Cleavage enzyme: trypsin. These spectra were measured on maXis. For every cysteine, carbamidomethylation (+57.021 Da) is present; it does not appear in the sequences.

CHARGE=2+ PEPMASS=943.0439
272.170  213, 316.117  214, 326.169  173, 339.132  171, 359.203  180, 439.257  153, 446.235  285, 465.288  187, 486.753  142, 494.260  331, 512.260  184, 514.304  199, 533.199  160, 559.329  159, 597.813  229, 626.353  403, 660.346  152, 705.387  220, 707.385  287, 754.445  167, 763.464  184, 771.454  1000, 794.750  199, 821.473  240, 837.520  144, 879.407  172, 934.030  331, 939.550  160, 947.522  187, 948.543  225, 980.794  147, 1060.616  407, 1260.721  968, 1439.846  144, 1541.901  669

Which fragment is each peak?
y2: 272.170
y3: 359.203
y4: 446.235
y8: 947.522
y9: 1060.616
y11: 1260.721
y14: 1541.901
y14++: 771.454
b13: 1439.846
b3-H2O: 326.169
b5-H2O: 494.260
prec-H2O++: 934.030

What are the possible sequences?
ELTPAITVLQLFLSSPR
Chance of being right: 99%

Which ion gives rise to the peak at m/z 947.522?
That's y8 at m/z 947.522, in other words the last 8 residues (QLFLSSPR), charge 1+.

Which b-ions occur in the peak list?
b13.